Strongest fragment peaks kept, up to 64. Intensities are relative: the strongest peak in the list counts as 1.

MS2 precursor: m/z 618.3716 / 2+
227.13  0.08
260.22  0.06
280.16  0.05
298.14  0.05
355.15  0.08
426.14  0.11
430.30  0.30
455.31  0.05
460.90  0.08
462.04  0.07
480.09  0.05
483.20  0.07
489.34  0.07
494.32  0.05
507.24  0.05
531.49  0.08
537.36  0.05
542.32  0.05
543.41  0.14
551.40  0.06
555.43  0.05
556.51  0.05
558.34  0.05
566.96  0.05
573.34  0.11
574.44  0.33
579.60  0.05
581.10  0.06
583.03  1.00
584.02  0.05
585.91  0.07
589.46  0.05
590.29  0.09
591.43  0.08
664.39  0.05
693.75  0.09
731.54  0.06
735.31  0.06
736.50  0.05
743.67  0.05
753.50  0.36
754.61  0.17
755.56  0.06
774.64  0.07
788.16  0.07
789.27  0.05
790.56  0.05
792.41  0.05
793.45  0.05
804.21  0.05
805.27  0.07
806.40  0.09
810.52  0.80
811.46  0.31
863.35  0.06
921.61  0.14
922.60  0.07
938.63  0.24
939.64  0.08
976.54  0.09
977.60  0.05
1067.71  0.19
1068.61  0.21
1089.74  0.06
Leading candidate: APEQGPLLGLLK
Chance of being right: 99%
Close rivals: nothing close
Modifications: none
Elemental formula: C57H98N14O16
Calculated mass: 1234.7285 Da
Error: +0.1 ppm
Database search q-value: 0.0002
Protein's organism: Trypanosoma cruzi
Measured neutral mass: 1234.729 Da
Order taken from the database: P6-L7, G9-L10
What each peak is: 260.22 (y2), 280.16 (b3-H2O), 298.14 (b3), 426.14 (b4), 430.30 (y4), 455.31 (a5), 483.20 (b5), 543.41 (y5), 583.03 (y11++), 753.50 (y7), 754.61 (y7 isotope), 793.45 (y8-NH3), 806.40 (b8), 810.52 (y8), 811.46 (y8 isotope), 921.61 (y9-NH3), 922.60 (y9-NH3 isotope), 938.63 (y9), 939.64 (y9 isotope), 976.54 (b10), 977.60 (b10 isotope), 1067.71 (y10), 1089.74 (b11)

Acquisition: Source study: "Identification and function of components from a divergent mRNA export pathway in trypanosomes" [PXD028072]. Source organism: Trypanosoma cruzi Dm28c. The protease here was trypsin. Instrument of acquisition: LTQ Orbitrap XL ETD. Expect fragment mass errors of up to 0.5 m/z.